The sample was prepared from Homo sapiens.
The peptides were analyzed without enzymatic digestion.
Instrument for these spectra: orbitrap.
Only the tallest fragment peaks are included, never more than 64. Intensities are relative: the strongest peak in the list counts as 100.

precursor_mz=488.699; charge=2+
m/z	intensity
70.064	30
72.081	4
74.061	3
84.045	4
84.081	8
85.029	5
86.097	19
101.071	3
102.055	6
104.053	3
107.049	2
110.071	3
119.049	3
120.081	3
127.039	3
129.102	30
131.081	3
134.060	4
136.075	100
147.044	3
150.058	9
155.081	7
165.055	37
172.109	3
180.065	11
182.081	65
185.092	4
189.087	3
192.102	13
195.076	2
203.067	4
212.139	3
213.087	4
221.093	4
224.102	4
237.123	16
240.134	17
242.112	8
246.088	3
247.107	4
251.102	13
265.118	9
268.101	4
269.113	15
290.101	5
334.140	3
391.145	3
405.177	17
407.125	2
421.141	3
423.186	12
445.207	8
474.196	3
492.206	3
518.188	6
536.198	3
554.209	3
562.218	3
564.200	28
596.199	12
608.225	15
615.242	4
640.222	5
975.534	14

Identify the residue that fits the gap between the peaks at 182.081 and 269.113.
That is a gap of 87.032, so it matches serine (S) (residue mass 87.032).

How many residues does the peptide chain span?
It has 9 residues.

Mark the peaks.
- y1 +Y, 182.081
- y2 +S, 269.113
- y4 +PG, 423.186
- b2 +YT, 265.118
- b5 +SDS, 554.209
- y2-18, 251.102
- y4-18, 405.177
- y5-18, 492.206
- b2-18, 247.107
- b3-18, 334.140
- b5-18, 536.198
- a2, 237.123
- int(PG), 155.081
- int(SP), 185.092
- int(TS), 189.087
- int(SD), 203.067
- int(SPG-18), 224.102
- int(SPG), 242.112
- int(TSDS), 391.145
- imm(P), 70.064
- imm(T), 74.061
- imm(Y), 136.075

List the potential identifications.
YTSDSPGSY
Certainty: very high, 99%
Also possible: nothing close

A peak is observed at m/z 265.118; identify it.
What appears at m/z 265.118 is b2, namely the first 2 residues (YT), charge 1+.

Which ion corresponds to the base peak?
m/z 136.075 represents imm(Y), namely the immonium ion of tyrosine.